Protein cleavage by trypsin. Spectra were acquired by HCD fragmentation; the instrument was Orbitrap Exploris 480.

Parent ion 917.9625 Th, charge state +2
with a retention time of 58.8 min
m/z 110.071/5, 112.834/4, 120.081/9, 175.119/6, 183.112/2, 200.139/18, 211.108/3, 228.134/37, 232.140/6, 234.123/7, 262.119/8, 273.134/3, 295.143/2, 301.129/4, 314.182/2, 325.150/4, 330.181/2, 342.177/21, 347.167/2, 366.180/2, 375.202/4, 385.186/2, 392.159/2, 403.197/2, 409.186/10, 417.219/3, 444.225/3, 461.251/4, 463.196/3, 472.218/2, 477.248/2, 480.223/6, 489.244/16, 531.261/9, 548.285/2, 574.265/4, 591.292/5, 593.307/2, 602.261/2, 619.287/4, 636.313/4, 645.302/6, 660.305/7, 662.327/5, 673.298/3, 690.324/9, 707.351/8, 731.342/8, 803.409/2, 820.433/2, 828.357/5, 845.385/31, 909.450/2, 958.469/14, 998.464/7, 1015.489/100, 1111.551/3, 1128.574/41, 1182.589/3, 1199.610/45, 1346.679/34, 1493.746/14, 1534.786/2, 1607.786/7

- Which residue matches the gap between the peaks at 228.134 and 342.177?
  The step is 114.043; asparagine (N) has residue mass 114.043 and matches it.

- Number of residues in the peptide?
  The peptide has 16 residues.

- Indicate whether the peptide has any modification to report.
  No.

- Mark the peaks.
  y1 +R = 175.119; y3 +NQ = 417.219; y4 +N = 531.261; y5 +E = 660.305; y6 +A = 731.342; y7 +N = 845.385; y8 +I = 958.469; y9 +G = 1015.489; y10 +I = 1128.574; y11 +A = 1199.610; y12 +F = 1346.679; y13 +F = 1493.746; y14 +N = 1607.786; b2 +NL = 228.134; b3 +N = 342.177; b4 +F = 489.244; b5 +F = 636.313; b6 +A = 707.351; b7 +I = 820.433; y7-17 = 828.357; y9-17 = 998.464; y10-17 = 1111.551; y11-17 = 1182.589; b2-17 = 211.108; b3-17 = 325.150; b4-17 = 472.218; b5-17 = 619.287; b6-17 = 690.324; b7-17 = 803.409; a2 = 200.139; a3 = 314.182; a4 = 461.251; prec-17^2+ = 909.450; internal-NF-28 = 234.123; internal-NF = 262.119; internal-FF = 295.143; internal-FFA = 366.180; internal-LNF = 375.202; internal-NFF = 409.186; internal-NFFA = 480.223; imm(F) = 120.081

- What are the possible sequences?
  NLNFFAIGINAENNQR 99%

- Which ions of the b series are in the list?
  b2, b3, b4, b5, b6 and b7.

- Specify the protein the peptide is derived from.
  Beta-conglycinin alpha subunit 1 (CG-3, P0DO16, Glycine max), residues 521 to 536 (other genes whose proteins hold it: 6).